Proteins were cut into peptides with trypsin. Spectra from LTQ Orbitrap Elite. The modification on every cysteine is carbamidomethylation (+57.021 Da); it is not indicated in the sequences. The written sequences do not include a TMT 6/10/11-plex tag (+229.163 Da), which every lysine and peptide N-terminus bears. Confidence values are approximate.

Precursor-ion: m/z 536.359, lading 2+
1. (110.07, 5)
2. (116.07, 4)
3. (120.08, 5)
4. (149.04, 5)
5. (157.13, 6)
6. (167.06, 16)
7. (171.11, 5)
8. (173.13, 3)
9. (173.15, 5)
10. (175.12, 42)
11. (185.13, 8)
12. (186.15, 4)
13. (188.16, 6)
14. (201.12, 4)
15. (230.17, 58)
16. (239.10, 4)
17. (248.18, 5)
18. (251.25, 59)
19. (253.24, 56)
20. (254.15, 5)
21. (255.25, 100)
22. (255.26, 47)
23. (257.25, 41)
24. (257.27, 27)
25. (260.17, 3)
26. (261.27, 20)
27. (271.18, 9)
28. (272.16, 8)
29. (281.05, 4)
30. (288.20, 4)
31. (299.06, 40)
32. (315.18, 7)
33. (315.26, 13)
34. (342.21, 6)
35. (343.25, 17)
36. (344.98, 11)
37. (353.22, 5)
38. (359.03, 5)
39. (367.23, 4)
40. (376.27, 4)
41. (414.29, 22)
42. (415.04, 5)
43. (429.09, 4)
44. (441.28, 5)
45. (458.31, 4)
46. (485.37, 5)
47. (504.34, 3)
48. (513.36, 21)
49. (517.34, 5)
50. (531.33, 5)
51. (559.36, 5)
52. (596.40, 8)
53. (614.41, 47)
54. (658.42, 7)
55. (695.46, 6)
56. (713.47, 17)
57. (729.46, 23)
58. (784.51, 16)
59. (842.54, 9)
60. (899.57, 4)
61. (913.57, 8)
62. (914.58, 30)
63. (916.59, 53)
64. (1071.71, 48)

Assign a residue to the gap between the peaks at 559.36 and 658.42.
Gap 99.06: valine (V), residue mass 99.07.

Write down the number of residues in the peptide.
8 residues long.

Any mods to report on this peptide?
None.

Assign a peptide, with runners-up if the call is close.
LAVTVAIR
Reliability: 99%

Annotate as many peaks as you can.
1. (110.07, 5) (n/a)
2. (116.07, 4) (n/a)
3. (120.08, 5) (n/a)
4. (149.04, 5) (n/a)
5. (157.13, 6) (n/a)
6. (167.06, 16) (n/a)
7. (171.11, 5) (n/a)
8. (173.13, 3) (n/a)
9. (173.15, 5) (n/a)
10. (175.12, 42) (y1+)
11. (185.13, 8) (n/a)
12. (186.15, 4) (n/a)
13. (188.16, 6) (n/a)
14. (201.12, 4) (n/a)
15. (230.17, 58) (tag ion)
16. (239.10, 4) (n/a)
17. (248.18, 5) (n/a)
18. (251.25, 59) (n/a)
19. (253.24, 56) (n/a)
20. (254.15, 5) (int(AVT-H2O))
21. (255.25, 100) (n/a)
22. (255.26, 47) (n/a)
23. (257.25, 41) (n/a)
24. (257.27, 27) (n/a)
25. (260.17, 3) (n/a)
26. (261.27, 20) (n/a)
27. (271.18, 9) (y2-NH3+)
28. (272.16, 8) (int(AVT))
29. (281.05, 4) (n/a)
30. (288.20, 4) (y2+)
31. (299.06, 40) (n/a)
32. (315.18, 7) (n/a)
33. (315.26, 13) (a1+)
34. (342.21, 6) (y3-NH3+)
35. (343.25, 17) (b1+)
36. (344.98, 11) (n/a)
37. (353.22, 5) (n/a)
38. (359.03, 5) (n/a)
39. (367.23, 4) (n/a)
40. (376.27, 4) (n/a)
41. (414.29, 22) (b2+)
42. (415.04, 5) (n/a)
43. (429.09, 4) (n/a)
44. (441.28, 5) (y4-NH3+)
45. (458.31, 4) (y4+)
46. (485.37, 5) (a3+)
47. (504.34, 3) (n/a)
48. (513.36, 21) (b3+)
49. (517.34, 5) (n/a)
50. (531.33, 5) (n/a)
51. (559.36, 5) (y5+)
52. (596.40, 8) (b4-H2O+)
53. (614.41, 47) (b4+)
54. (658.42, 7) (y6+)
55. (695.46, 6) (b5-H2O+)
56. (713.47, 17) (b5+)
57. (729.46, 23) (y7+)
58. (784.51, 16) (b6+)
59. (842.54, 9) (n/a)
60. (899.57, 4) (n/a)
61. (913.57, 8) (n/a)
62. (914.58, 30) (n/a)
63. (916.59, 53) (n/a)
64. (1071.71, 48) (p+)

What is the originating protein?
Acyl-coenzyme A oxidase (A0A3Q2GIA7), residues 283 to 290 (shared; other genes: 1).